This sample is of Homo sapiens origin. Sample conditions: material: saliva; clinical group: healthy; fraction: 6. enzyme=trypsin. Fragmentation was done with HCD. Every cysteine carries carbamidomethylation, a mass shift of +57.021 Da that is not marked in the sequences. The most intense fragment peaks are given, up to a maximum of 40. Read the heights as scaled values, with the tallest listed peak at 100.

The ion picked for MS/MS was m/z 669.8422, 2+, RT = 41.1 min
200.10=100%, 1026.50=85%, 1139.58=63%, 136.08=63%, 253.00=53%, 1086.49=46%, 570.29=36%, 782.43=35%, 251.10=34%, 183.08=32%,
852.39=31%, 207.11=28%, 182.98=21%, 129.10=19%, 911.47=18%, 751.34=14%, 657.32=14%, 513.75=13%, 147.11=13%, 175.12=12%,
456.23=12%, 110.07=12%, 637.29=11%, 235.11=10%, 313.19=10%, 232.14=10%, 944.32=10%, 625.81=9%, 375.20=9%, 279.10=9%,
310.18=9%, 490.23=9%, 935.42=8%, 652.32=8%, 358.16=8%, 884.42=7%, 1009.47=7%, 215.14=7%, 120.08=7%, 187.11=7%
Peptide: AQLN(+0.98)ELVNSHGR
Match probability: 99%
Molecular formula: C55H91N19O20
Theoretical neutral mass: 1337.6688 Da
Precursor mass error: +0.8 ppm
Explained intensity: 51%
Bond coverage: 7 of 11
Peaks accounted for: 175.12 = y(1), 232.14 = y(2), 456.23 = y(4), 782.43 = y(7), 911.47 = y(8), 1026.50 = y(9), 513.75 = y(9) 2+, 1139.58 = y(10), 570.29 = y(10) 2+, 200.10 = b(2), 313.19 = b(3), 1009.47 = y(9)-NH3, 625.81 = y(11)-NH3 2+, 183.08 = b(2)-NH3, 358.16 = internal LN(+0.98)E, 110.07 = Imm-H